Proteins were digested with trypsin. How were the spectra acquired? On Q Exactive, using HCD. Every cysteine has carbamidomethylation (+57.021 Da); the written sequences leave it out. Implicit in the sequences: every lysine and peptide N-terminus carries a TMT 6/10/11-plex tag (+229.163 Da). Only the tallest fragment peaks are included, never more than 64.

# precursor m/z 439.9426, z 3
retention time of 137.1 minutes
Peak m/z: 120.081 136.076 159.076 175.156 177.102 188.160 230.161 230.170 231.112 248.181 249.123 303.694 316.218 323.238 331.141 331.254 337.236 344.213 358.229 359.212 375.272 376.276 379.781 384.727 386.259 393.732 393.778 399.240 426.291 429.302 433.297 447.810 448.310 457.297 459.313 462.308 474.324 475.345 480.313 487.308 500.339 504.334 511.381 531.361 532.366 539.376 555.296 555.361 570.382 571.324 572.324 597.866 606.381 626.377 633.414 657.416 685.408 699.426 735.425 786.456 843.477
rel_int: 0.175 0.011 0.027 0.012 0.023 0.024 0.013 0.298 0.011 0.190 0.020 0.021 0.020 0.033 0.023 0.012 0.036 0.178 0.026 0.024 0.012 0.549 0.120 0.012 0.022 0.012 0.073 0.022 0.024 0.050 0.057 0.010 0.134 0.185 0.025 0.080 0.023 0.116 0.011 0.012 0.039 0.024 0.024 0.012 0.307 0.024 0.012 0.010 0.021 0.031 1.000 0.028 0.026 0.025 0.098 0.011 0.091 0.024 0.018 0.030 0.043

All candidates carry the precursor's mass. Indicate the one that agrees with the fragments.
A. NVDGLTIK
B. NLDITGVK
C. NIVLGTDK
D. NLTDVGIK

Chosen: B (NLDITGVK). b and y ions with a match: 2 for A, 10 for B, 3 for C and 3 for D.

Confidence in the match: very strong, 99%
Labelled peaks: 159.076 is TG internal, 230.170 is tag ion, 316.218 is a1, 344.213 is b1, 376.276 is y1, 429.302 is a2, 457.297 is b2, 475.345 is y2, 532.366 is y3, 555.296 is b3-17, 572.324 is b3, 633.414 is y4, 657.416 is a4, 685.408 is b4, 786.456 is b5, 843.477 is b6